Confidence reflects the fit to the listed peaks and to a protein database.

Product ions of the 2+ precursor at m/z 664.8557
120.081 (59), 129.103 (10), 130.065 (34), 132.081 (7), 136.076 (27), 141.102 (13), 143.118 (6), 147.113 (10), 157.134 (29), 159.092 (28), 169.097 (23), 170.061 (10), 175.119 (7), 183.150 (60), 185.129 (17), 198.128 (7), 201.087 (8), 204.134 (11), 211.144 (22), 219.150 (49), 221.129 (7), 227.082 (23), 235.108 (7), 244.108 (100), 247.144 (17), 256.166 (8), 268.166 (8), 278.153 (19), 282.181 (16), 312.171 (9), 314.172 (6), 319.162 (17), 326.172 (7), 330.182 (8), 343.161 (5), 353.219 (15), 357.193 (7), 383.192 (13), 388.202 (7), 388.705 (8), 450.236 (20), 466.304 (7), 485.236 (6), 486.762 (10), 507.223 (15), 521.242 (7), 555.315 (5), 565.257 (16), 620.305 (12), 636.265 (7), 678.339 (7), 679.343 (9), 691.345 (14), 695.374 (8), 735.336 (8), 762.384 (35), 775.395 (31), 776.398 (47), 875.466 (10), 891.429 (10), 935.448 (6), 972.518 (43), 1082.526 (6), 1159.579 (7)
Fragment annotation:
129.103 → y1-H2O
147.113 → y1
159.092 → Imm-W
244.108 → b2
256.166 → internal-IAA
268.166 → internal-GLP
278.153 → y2
282.181 → internal-PIA
343.161 → internal-IND
353.219 → internal-PIAA
357.193 → b3
466.304 → internal-PIAAI
486.762 → y9²⁺
507.223 → y4
620.305 → y5
691.345 → y6
762.384 → y7
875.466 → y8
972.518 → y9
Proposed sequence: WGLPIAAINDMK
Estimated confidence: 99%
Theoretical neutral mass: 1327.6958 Da
Explained intensity: 34%
Cleavages seen: 9 of 11
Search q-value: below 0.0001
From protein: Mitochondrial pyruvate carrier 1 (Mpc1, P63030)
Observed mass: 1327.697 Da

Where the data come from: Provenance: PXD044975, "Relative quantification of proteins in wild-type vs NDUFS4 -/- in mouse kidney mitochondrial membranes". Biological source: Mus musculus. The sample: material: kidney mitochondrial membranes; genotype: wild type; health: healthy; time: age 4-5 weeks. Digested with trypsin. Run on Q Exactive HF, fragmented with HCD.